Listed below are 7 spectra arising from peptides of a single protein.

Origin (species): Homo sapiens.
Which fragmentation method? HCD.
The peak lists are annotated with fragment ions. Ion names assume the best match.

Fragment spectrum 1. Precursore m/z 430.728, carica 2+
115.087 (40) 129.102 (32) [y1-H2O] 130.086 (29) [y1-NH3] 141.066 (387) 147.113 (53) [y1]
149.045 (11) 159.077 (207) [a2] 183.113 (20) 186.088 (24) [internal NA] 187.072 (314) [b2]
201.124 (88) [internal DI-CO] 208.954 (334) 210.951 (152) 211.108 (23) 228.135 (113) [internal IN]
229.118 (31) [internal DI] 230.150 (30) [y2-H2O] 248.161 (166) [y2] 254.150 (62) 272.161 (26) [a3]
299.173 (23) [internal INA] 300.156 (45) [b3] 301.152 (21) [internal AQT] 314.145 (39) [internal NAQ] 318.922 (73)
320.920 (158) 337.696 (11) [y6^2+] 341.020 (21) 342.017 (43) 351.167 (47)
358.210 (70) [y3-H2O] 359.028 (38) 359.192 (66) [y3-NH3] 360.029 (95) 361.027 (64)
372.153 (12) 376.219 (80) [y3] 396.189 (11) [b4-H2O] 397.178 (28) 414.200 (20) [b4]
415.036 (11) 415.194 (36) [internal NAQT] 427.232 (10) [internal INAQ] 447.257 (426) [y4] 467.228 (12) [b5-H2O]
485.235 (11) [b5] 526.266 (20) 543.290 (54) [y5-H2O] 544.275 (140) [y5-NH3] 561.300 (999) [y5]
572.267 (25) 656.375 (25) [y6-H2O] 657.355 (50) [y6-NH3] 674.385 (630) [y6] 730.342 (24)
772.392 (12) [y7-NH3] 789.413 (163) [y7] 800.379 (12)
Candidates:
  ADINAQTK (99%)

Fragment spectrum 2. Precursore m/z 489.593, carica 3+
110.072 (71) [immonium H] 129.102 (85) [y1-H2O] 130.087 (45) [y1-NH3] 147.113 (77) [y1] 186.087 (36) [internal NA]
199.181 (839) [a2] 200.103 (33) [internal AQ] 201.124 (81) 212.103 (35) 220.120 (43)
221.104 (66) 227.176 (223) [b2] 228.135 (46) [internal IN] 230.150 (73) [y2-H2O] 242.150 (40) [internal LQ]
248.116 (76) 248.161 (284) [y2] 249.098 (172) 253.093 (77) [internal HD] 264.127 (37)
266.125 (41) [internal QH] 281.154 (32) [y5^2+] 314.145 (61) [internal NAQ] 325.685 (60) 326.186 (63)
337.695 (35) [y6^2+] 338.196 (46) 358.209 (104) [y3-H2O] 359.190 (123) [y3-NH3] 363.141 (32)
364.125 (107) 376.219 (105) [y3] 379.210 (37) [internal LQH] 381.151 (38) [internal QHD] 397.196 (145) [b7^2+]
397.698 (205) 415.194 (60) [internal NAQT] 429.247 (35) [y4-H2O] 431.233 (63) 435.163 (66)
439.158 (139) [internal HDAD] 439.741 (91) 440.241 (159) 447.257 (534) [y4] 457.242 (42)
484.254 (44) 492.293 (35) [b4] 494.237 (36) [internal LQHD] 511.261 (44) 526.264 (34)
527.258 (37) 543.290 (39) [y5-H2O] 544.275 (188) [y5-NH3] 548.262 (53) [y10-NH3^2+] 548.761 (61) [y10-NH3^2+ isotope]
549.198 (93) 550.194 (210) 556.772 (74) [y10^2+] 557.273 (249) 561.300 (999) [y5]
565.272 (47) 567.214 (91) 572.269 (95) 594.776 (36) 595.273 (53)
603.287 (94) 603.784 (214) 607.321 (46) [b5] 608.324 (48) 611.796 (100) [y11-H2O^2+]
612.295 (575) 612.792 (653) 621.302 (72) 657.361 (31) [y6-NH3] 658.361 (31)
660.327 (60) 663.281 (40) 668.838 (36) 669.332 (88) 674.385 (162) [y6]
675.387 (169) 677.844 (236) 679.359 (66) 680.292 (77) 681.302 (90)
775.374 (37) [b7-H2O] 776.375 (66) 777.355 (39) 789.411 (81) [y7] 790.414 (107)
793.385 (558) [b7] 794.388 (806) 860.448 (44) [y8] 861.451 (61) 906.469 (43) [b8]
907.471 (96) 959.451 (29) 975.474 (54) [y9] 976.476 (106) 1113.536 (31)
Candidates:
  LLQHDADINAQTK (99%)

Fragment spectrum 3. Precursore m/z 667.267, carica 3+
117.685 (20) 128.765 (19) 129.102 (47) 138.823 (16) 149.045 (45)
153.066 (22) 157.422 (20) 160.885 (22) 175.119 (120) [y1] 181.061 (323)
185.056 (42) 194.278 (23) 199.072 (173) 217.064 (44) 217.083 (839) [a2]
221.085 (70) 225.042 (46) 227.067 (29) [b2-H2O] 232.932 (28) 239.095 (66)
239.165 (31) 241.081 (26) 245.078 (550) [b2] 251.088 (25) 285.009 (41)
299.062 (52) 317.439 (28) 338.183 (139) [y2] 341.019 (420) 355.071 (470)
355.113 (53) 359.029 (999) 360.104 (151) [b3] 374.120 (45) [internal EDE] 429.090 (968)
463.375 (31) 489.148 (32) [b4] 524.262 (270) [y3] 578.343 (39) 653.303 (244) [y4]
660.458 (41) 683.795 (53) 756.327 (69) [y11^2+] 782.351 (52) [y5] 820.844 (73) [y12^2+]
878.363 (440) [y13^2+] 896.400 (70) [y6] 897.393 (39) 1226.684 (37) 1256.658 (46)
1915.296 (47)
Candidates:
  DEDEEQDDKNEEWYR (99%)

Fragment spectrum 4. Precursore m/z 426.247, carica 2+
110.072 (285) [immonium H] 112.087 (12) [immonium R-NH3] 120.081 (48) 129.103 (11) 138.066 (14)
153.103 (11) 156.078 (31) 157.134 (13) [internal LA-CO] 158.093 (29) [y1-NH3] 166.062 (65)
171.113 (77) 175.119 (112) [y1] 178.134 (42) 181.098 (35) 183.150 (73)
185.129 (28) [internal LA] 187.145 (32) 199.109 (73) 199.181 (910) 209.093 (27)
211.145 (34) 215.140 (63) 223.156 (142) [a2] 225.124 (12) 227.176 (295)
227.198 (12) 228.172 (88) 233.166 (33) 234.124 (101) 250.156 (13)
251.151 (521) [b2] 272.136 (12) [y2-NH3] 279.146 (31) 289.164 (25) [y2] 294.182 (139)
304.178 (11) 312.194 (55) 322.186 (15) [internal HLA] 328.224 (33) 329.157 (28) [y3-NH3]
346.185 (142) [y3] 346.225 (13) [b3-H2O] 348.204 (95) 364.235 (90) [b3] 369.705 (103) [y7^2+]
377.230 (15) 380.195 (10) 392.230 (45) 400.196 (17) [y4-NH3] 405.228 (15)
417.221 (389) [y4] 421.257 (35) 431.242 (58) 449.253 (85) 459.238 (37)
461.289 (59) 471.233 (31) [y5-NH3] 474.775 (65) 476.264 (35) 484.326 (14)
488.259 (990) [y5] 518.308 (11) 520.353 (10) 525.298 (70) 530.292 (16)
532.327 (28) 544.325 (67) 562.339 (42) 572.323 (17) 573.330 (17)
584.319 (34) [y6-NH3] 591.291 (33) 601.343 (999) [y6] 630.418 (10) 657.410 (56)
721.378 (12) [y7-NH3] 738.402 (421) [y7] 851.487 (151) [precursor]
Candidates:
  LHLAAGNR (99%)

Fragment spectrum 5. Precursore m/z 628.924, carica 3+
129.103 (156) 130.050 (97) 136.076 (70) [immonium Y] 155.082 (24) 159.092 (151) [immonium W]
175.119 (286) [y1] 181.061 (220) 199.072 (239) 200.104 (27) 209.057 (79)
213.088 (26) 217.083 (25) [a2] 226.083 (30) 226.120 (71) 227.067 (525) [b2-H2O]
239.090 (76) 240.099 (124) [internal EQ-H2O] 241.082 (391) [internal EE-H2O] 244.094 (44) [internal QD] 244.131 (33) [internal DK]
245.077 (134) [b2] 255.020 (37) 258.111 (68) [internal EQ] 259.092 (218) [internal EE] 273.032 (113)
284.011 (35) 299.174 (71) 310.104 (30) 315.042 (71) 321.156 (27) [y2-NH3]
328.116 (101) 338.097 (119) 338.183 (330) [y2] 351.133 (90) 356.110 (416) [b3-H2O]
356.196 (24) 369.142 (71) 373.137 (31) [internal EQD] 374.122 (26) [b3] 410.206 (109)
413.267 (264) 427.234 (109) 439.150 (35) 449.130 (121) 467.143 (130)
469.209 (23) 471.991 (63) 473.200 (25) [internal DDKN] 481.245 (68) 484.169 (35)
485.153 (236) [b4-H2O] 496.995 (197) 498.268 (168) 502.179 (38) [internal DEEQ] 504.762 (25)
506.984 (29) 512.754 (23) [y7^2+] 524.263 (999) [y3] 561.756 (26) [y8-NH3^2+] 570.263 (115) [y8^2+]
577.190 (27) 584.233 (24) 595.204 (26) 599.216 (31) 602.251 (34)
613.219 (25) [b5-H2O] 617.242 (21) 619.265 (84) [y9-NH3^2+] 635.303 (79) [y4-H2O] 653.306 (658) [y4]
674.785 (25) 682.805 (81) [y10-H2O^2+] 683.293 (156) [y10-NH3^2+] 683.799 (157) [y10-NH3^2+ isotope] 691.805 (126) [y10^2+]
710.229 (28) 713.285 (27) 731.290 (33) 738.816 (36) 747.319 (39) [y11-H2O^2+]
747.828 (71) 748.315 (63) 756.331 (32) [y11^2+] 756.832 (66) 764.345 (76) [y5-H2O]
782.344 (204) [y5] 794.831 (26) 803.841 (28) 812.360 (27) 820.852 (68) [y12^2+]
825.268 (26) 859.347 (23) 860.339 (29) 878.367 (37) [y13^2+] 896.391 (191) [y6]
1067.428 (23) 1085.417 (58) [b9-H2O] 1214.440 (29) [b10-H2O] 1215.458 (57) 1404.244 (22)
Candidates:
  EDEEQDDKNEEWYR (99%)

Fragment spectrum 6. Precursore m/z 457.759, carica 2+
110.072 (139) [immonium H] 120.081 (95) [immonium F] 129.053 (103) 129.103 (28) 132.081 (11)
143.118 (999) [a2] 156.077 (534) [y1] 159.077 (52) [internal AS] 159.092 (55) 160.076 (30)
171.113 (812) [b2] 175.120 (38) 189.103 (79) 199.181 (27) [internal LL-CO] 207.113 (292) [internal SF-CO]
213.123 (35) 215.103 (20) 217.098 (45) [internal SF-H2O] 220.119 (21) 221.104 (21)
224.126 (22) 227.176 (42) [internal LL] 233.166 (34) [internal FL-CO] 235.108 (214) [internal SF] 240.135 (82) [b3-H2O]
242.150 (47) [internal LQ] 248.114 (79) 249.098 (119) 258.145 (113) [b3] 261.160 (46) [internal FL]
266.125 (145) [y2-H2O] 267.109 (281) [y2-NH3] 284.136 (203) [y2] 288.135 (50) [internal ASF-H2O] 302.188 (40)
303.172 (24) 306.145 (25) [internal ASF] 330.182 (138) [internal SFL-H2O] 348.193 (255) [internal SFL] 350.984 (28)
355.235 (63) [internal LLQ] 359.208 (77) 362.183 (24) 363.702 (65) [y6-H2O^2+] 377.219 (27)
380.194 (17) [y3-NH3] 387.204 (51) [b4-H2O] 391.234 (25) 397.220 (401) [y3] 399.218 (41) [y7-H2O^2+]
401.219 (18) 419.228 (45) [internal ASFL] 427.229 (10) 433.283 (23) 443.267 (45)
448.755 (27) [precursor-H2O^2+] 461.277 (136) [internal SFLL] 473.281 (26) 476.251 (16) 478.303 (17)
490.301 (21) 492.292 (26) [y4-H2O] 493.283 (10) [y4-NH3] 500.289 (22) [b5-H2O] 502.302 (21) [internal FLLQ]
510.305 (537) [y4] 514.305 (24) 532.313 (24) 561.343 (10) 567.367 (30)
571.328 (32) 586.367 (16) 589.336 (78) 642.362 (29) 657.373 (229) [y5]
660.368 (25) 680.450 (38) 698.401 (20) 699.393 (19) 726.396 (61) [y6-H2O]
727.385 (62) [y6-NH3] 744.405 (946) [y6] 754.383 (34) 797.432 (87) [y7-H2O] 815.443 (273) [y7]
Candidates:
  VASFLLQH (99%)

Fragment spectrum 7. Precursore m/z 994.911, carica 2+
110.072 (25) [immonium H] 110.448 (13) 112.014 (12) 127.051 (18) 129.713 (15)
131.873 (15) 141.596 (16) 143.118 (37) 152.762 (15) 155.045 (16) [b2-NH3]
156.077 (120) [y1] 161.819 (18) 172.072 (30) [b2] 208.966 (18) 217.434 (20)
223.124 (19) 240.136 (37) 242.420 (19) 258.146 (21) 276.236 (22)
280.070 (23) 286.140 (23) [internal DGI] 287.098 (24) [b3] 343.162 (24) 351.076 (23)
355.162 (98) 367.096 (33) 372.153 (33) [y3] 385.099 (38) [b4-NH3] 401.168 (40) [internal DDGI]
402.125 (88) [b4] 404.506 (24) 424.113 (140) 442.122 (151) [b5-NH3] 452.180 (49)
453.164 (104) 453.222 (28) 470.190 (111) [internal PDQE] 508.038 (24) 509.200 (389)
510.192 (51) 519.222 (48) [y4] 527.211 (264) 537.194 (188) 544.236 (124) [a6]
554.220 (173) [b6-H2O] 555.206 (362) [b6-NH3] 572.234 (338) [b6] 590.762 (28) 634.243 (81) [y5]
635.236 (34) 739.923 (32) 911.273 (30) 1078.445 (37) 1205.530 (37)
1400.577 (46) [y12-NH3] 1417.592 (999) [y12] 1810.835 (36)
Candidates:
  GNDDGIPDQENSLDFSEH (98%)

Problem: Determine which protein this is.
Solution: Ankyrin repeat domain-containing protein 49 (ANKRD49, Q8WVL7).

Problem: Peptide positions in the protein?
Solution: GNDDGIPDQENSLDFSEH (6-23), DEDEEQDDKNEEWYR (50-64), EDEEQDDKNEEWYR (51-64), VASFLLQH (156-163), LLQHDADINAQTK (160-172), ADINAQTK (165-172), LHLAAGNR (178-185).

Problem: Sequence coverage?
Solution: They account for 58 of the protein's 239 residues (24%).